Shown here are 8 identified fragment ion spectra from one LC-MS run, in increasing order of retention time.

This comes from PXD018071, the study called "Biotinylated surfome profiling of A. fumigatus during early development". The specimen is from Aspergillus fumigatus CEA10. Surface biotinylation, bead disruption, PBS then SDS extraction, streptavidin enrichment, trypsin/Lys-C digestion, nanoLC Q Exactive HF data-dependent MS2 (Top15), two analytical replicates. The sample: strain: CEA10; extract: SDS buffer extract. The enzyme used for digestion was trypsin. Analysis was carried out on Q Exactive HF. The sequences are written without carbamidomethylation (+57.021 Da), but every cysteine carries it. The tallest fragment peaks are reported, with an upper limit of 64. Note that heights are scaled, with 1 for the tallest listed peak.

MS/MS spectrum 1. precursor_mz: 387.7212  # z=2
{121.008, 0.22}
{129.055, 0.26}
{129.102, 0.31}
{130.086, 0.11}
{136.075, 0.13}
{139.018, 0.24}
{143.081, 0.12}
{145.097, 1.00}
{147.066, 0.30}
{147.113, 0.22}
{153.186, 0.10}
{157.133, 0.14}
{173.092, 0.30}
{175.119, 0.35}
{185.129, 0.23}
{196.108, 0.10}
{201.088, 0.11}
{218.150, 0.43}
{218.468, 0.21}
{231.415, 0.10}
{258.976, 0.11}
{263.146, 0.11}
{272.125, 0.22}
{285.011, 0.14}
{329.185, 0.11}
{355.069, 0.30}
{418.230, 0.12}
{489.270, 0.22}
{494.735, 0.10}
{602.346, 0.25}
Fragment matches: 147.113 [y(1) +K], 218.150 [y(2) +A], 418.230 [y(4) +AE], 489.270 [y(5) +A], 602.346 [y(6) +L], 173.092 [b(2) +TA], 129.102 [y(1)-H2O], 130.086 [y(1)-NH3], 329.185 [y(3)-H2O], 145.097 [a(2)], 143.081 [internal AA], 157.133 [internal AL-CO], 185.129 [internal AL], 201.088 [internal AE], 272.125 [internal AAE]
Top candidate: TALAAEAK
Match confidence: 99%
Protein's organism: Aspergillus fumigatus; Observed mass: 773.428 Da

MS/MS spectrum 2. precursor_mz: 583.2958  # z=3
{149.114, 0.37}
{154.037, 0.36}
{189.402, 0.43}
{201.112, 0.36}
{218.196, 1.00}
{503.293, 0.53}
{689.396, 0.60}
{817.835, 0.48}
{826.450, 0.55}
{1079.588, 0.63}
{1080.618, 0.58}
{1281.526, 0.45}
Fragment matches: 503.293 [y(4)], 689.396 [y(6) +SV], 826.450 [y(7) +H], 1079.588 [y(10) +PGV]
Top candidate: [Acetyl]-ATTESHPGVHSVSIQR
Match confidence: 90%
Protein's organism: Aspergillus fumigatus; Observed mass: 1746.866 Da

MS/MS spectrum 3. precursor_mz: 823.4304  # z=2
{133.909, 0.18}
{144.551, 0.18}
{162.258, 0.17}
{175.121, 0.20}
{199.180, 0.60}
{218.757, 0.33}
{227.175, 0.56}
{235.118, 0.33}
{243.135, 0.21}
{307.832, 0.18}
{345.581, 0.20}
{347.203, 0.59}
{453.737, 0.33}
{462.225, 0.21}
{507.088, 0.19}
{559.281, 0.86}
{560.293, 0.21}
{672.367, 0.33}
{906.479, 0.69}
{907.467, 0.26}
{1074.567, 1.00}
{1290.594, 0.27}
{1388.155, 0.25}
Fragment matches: 175.121 [y(1) +R], 347.203 [y(3) +AT], 462.225 [y(4) +D], 559.281 [y(5) +P], 672.367 [y(6) +L], 906.479 [y(8) +PH], 1074.567 [y(10) +PA], 227.175 [b(2) +IL], 199.180 [a(2)], 235.118 [internal PH], 243.135 [internal LE]
Top candidate: ILEESPAPHLPDATR
Match confidence: 99%
Protein's organism: Aspergillus fumigatus; Observed mass: 1644.846 Da

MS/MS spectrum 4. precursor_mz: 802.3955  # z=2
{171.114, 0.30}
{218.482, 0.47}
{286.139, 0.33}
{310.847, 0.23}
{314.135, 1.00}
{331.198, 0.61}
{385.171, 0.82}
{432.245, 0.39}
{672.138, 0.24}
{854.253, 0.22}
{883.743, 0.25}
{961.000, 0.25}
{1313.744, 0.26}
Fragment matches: 331.198 [y(3) +PSK], 432.245 [y(4) +T], 314.135 [b(3) +[Acetyl]-GDV], 385.171 [b(4) +A], 286.139 [a(3)], 171.114 [internal VA]
Top candidate: [Acetyl]-GDVAVESSATNVTPSK
Match confidence: 90%
Protein's organism: Aspergillus fumigatus; Observed mass: 1602.776 Da

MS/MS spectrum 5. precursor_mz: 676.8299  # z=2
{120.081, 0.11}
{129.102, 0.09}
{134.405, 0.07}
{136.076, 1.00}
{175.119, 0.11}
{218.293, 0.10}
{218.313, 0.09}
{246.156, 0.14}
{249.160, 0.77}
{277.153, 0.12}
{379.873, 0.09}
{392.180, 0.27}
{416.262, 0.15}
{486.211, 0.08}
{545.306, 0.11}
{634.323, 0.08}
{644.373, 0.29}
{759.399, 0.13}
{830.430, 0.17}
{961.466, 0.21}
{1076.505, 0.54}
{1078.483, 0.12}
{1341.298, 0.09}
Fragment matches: 175.119 [y(1) +R], 246.156 [y(2) +A], 416.262 [y(4) +AV], 545.306 [y(5) +E], 644.373 [y(6) +V], 759.399 [y(7) +D], 830.430 [y(8) +A], 1076.505 [y(10) +DM], 277.153 [b(2) +YI], 392.180 [b(3) +D], 249.160 [a(2)], 136.076 [imm(Y)]
Top candidate: YIDMADVEAVAR
Match confidence: 99%
Protein's organism: Aspergillus fumigatus; Observed mass: 1351.645 Da

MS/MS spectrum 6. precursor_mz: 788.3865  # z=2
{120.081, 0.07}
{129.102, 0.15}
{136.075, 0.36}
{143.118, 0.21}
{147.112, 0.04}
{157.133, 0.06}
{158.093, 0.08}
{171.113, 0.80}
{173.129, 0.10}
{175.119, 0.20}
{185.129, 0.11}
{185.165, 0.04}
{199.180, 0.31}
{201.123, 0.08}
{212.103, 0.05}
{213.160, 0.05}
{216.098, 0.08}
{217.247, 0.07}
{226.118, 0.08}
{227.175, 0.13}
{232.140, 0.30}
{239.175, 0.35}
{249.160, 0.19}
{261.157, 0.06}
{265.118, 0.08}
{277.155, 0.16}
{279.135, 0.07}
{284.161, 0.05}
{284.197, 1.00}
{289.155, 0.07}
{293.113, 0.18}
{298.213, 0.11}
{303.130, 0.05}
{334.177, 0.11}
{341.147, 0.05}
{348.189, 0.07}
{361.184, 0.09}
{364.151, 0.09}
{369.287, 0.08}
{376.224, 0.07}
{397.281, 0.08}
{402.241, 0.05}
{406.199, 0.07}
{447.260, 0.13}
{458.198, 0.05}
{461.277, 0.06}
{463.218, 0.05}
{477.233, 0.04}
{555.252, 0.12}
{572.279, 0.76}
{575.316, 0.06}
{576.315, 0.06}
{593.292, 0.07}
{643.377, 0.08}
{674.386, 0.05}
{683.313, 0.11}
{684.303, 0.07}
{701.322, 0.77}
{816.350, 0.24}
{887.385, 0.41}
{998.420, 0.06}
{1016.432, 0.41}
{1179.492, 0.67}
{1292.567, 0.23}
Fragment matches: 175.119 [y(1) +R], 232.140 [y(2) +G], 361.184 [y(3) +E], 572.279 [y(5) +PN], 701.322 [y(6) +E], 816.350 [y(7) +D], 887.385 [y(8) +A], 1016.432 [y(9) +E], 1179.492 [y(10) +Y], 1292.567 [y(11) +I], 171.113 [b(2) +VA], 284.197 [b(3) +I], 397.281 [b(4) +I], 158.093 [y(1)-NH3], 458.198 [y(4)-NH3], 555.252 [y(5)-NH3], 683.313 [y(6)-H2O], 998.420 [y(9)-H2O], 143.118 [a(2)], 369.287 [a(4)], 157.133 [internal AI-CO], 185.129 [internal AI], 199.180 [internal II-CO], 212.103 [internal PN], 227.175 [internal II], 249.160 [internal IY-CO], 265.118 [internal YE-CO], 277.155 [internal IY], 293.113 [internal YE], 298.213 [internal AII], 341.147 [internal EPN], 364.151 [internal YEA], 406.199 [internal IYE], 461.277 [internal AIIY], 477.233 [internal IYEA], 136.075 [imm(Y)]
Top candidate: VAIIYEADEPNEGR
Match confidence: 99%
Protein's organism: Aspergillus fumigatus; Observed mass: 1574.758 Da

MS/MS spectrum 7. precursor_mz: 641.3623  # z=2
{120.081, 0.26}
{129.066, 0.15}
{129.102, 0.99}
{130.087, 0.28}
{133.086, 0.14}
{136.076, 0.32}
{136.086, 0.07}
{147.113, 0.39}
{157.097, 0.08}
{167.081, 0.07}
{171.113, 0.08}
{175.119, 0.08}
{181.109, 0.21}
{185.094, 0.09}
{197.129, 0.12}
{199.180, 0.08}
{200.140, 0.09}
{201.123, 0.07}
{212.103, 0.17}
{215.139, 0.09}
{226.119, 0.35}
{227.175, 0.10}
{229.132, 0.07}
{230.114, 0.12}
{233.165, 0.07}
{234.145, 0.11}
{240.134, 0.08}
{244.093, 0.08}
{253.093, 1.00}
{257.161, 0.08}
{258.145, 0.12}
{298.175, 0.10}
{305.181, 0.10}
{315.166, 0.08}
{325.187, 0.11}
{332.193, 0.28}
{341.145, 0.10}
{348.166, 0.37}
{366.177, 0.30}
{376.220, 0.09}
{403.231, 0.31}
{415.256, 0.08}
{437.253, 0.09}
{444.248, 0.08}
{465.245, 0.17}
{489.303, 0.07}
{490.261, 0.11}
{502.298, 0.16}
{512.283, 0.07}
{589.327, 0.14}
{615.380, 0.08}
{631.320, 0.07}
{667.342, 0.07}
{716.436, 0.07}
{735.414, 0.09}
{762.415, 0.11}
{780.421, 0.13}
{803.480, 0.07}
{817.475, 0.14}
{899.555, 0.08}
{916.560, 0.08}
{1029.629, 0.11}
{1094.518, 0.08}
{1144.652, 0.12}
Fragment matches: 147.113 [y(1) +K], 332.193 [y(3) +GQ], 403.231 [y(4) +A], 502.298 [y(5) +V], 615.380 [y(6) +L], 716.436 [y(7) +T], 817.475 [y(8) +T], 916.560 [y(9) +V], 1029.629 [y(10) +L], 1144.652 [y(11) +D], 253.093 [b(2) +HD], 366.177 [b(3) +L], 465.245 [b(4) +V], 667.342 [b(6) +TT], 780.421 [b(7) +L], 129.102 [y(1)-H2O], 130.087 [y(1)-NH3], 257.161 [y(2)-H2O], 258.145 [y(2)-NH3], 315.166 [y(3)-NH3], 348.166 [b(3)-H2O], 762.415 [b(7)-H2O], 437.253 [a(4)], 129.066 [internal AG], 171.113 [internal VA], 197.129 [internal TL-H2O], 201.123 [internal VT], 215.139 [internal TL], 415.256 [internal LVTT]
Top candidate: HDLVTTLVAGQK
Match confidence: 99%
Protein's organism: Aspergillus fumigatus; Observed mass: 1280.710 Da

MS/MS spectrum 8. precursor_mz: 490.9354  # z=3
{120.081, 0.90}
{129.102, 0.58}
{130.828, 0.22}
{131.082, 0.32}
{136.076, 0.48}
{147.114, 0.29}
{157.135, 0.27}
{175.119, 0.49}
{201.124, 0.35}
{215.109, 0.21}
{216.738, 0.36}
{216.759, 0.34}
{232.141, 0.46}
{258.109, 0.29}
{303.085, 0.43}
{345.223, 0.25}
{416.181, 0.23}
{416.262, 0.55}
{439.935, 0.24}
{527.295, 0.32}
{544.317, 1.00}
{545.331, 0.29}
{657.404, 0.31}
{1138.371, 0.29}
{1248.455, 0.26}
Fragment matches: 175.119 [y(1) +R], 232.141 [y(2) +G], 345.223 [y(3) +I], 416.262 [y(4) +A], 544.317 [y(5) +Q], 657.404 [y(6) +I], 416.181 [b(4)], 527.295 [y(5)-NH3], 131.082 [a(2)], 258.109 [internal QE]
Top candidate: SAQEVVEAIQAIGR
Match confidence: 99%
Protein's organism: Aspergillus fumigatus; Observed mass: 1469.784 Da